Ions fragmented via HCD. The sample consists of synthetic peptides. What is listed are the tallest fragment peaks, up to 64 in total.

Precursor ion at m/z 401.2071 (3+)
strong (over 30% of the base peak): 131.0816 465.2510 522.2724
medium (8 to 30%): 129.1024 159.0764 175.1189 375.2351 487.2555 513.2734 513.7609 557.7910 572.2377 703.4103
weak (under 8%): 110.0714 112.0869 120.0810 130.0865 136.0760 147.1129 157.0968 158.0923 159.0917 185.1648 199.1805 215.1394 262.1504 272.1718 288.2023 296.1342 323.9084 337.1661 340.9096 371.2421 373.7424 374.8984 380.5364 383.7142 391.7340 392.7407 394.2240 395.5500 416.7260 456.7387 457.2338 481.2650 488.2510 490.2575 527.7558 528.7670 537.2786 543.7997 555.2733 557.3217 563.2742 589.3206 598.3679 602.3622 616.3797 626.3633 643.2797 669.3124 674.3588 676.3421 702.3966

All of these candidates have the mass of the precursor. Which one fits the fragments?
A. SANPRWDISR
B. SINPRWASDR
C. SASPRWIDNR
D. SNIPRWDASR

Choice A (SANPRWDISR).

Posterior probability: 99%
Peak identities: 112.09 imm R-17, 131.08 a2, 158.09 y1-17, 159.08 b2, 159.09 imm W, 175.12 y1, 262.15 y2, 375.24 y3, 416.73 y6^2+, 456.74 y7-17^2+, 465.25 y7^2+, 490.26 y4, 513.76 y8-17^2+, 522.27 y8^2+, 557.79 y9^2+, 676.34 y5
Likely also present: RGDQDAWVPR (3+), giving 272.17 y2, 371.24 y3, 557.32 y4, 572.24 b5, 643.28 b6